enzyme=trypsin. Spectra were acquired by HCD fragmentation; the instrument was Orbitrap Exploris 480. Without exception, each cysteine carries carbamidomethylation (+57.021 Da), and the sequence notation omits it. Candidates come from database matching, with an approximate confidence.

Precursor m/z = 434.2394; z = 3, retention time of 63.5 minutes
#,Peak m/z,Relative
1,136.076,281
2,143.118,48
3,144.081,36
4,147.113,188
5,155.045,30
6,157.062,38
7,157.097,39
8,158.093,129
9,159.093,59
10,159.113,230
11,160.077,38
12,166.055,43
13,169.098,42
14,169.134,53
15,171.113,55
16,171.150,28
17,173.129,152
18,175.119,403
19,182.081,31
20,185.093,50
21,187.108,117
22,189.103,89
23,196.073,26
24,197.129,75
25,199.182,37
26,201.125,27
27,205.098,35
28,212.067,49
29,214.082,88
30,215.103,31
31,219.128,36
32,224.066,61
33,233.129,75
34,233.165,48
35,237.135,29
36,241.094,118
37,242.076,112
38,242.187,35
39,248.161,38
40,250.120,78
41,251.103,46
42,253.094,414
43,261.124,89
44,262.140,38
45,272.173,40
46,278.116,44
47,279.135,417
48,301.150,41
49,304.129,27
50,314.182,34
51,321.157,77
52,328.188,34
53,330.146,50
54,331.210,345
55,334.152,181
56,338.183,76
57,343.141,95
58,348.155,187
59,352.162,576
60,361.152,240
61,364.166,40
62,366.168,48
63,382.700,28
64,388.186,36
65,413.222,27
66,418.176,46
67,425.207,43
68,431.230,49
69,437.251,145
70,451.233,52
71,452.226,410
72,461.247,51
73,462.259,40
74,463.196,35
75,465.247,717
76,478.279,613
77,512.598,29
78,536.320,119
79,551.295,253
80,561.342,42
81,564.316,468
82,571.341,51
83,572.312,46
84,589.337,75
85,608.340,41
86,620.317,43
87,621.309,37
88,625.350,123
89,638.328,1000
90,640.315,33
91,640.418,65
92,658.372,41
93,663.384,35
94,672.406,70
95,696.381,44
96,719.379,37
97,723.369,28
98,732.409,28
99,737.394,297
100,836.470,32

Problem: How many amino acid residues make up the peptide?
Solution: 11 residues.

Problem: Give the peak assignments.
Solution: y5 = 638.328, b4 = 465.247, b3 = 352.162, b5 = 564.316, b2 = 253.094, y3 = 452.226, y1 = 175.119, y6 = 737.394, immonium Y = 136.076, y4 = 551.295, VS-28 internal = 159.113, b3-18 = 334.152, a4 = 437.251, y1-17 = 158.093, a5 = 536.320, VS internal = 187.108, NY-28 internal = 250.120, y2-17 = 321.157, y2 = 338.183, b4^2+ = 233.129, NY internal = 278.116, y5-18 = 620.317, VS-18 internal = 169.098, SVN internal = 301.150, y6-18 = 719.379, b6 = 663.384, DVI internal = 328.188, y7 = 836.470, DV internal = 215.103, b7-18 = 732.409

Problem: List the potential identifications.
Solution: HDVIVVSVNYR
Match probability: 0.99

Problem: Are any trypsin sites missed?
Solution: No missed sites.

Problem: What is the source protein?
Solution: Carboxylic ester hydrolase (A0A8R2AJI1), residues 142 to 152; it is shared, with other genes numbering 5.

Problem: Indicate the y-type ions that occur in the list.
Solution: y1, y2, y3, y4, y5, y6 and y7.